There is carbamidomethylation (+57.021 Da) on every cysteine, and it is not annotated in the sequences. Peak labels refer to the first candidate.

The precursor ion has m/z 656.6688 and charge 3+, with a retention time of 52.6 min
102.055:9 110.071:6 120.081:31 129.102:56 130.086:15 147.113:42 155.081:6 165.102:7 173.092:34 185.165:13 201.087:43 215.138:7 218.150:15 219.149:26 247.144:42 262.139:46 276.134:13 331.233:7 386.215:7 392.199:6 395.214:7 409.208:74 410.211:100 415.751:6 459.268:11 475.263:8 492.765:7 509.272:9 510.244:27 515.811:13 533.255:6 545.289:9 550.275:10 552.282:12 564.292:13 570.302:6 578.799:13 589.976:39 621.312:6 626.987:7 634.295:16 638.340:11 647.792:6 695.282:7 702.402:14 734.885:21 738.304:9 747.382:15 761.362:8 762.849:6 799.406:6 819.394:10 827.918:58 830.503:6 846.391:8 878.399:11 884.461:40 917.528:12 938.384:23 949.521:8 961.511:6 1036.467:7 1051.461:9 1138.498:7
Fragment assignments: [(102.055, "imm(E)"), (110.071, "imm(H)"), (129.102, "y1-H2O"), (130.086, "y1-NH3"), (147.113, "y1"), (173.092, "a2"), (201.087, "b2"), (218.150, "y2"), (331.233, "y3"), (415.751, "y7^2"), (459.268, "y8^2"), (515.811, "y9^2"), (552.282, "y15^3"), (589.976, "y16^3"), (702.402, "y6"), (734.885, "y13^2"), (762.849, "b14^2"), (799.406, "y14^2"), (827.918, "y15^2"), (830.503, "y7"), (884.461, "y16^2"), (917.528, "y8"), (938.384, "b9"), (1051.461, "b10"), (1138.498, "b11")]
Candidate: AEIGEHDADISKEEILAK
Posterior probability: 0.99
PTMs: none
Formula: C84H138N22O32
Precursor error: -0.1 ppm
Cleavages seen: 12 of 17
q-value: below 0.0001
Source protein: Phosphoribosylaminoimidazole-succinocarboxamide synthase (purC, A0A139LFQ4)
Protein's organism: Bacteroides intestinalis
Stretches of unproven order: A1-E2, H6-D9
Looks chimeric with: LKDAHPGSTVTILTM(ox)GPGR, charge 3, m/z 656.35; its peaks: y4 386.215, y6 634.295, y7 747.382, y9 961.511

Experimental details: Protein cleavage by trypsin. For these measurements the instrument was Orbitrap Exploris 480 and fragmentation was done by HCD.